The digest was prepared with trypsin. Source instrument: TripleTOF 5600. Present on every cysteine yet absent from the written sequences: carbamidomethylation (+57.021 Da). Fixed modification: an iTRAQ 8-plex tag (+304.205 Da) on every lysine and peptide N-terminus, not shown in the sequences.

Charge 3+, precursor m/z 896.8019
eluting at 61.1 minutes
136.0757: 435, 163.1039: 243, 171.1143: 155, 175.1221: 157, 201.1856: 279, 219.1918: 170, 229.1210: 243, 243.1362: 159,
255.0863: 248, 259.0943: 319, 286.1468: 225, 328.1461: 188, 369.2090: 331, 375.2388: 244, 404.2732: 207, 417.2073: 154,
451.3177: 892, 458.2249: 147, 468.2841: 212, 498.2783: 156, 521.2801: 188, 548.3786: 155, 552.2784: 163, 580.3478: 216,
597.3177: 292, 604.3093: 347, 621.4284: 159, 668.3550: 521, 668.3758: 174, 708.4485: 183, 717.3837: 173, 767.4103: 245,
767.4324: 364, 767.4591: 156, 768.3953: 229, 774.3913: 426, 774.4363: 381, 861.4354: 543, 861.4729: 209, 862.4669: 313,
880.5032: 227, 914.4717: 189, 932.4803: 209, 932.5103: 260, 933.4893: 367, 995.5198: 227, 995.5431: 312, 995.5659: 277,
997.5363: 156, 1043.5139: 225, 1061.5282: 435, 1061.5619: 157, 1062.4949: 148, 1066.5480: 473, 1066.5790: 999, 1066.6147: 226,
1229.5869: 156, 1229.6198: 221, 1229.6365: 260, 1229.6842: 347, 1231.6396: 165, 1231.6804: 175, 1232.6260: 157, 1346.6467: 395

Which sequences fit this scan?
YEAVIDAYLDGLEASGLNDLSR, 0.99

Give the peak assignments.
1066.5790	b7
861.4354	y8
668.3550	b3
136.0757	immonium Y
1061.5282	y10
1346.6467	y13
767.4324	b4
604.3093	y5
995.5431	b6
597.3177	b2
1229.6365	b8
375.2388	y3
880.5032	b5
1043.5139	y10-18
468.2841	b1
932.4803	y9
914.4717	y9-18
717.3837	y6
1231.6396	y12
175.1221	y1
458.2249	y9-17^2

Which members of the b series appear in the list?
b1, b2, b3, b4, b5, b6, b7 and b8.

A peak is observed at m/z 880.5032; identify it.
mz=880.5032; ion=b5; description=the first 5 residues (YEAVI), charge 1+

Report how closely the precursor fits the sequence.
Since the calculated m/z is 896.7938, the error works out to +9.0 ppm.

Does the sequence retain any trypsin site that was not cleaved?
There are none.